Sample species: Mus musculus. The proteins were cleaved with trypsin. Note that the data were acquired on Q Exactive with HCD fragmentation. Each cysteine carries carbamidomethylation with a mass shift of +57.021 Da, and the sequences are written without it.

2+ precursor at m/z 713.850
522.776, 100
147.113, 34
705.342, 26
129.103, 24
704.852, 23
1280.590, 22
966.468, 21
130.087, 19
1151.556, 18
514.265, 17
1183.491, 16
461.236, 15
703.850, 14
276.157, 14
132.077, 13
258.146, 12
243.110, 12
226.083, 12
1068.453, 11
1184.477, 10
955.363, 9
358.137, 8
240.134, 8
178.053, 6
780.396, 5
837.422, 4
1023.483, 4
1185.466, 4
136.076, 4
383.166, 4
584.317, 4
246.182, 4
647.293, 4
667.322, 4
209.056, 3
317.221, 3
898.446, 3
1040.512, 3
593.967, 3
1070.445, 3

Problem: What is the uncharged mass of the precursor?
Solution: Neutral mass = 2 × (m/z − 1.00728) = 1425.685 Da.

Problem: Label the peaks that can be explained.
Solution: y1 +K (147.113), y2 +E (276.157), y4 +GQ (461.236), y6 +GE (647.293), y9++ +QRL (522.776), b6 (667.322), b7 +L (780.396), b8 +G (837.422), b9 +E (966.468), b10 +G (1023.483), b11 +Q (1151.556), b12 +E (1280.590), y1-H2O (129.103), y1-NH3 (130.087), y2-H2O (258.146), y9-NH3++ (514.265), a3 (240.134), precursor-H2O++ (704.852), precursor-NH3++ (705.342)

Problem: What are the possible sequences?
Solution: [Gln->pyro-Glu]-QGVDQRLGEGQEK (prob. 99%)